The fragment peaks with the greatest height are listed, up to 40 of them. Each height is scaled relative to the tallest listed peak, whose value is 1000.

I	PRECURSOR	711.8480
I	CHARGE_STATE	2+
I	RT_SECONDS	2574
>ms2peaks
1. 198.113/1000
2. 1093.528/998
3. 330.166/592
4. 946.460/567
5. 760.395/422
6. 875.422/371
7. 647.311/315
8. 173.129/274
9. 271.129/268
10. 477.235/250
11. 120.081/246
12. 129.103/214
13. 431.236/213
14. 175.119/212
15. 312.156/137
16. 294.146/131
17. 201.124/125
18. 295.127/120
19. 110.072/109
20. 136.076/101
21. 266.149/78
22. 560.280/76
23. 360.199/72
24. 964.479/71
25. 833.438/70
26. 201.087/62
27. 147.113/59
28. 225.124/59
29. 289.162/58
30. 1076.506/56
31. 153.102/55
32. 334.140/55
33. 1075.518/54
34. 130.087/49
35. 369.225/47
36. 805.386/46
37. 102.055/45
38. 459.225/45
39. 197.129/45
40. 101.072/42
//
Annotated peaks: 175.12 y1 +R, 289.16 y2 +N, 360.20 y3 +A, 431.24 y4 +A, 560.28 y5 +E, 647.31 y6 +S, 760.40 y7 +L, 875.42 y8 +D, 946.46 y9 +A, 1093.53 y10 +F, 330.17 b2 +SK[Glutaryl], 477.24 b3 +F, 1075.52 y10-H2O, 1076.51 y10-NH3, 312.16 b2-H2O, 459.23 b3-H2O, 173.13 internal-LS-CO, 201.09 internal-EA, 201.12 internal-LS, 334.14 internal-FAD, 102.06 imm(E), 120.08 imm(F)
Possible sequences:
1. SK[Glutaryl]FADLSEAANR 90%
Mods: glutarylation on K2; Monoisotopic mass: 1421.6787 Da; Bonds covered: 10 of 11; Precursor neutral mass: 1421.681 Da

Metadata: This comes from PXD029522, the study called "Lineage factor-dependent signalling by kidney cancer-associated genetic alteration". Taxon: Homo sapiens. Experimental condition: material: cells; health: clear cell renal cell carcinoma; treatment: anti-HIF2A pull-down. Proteins were digested with trypsin. The spectra come from Q Exactive, and fragmentation was by HCD.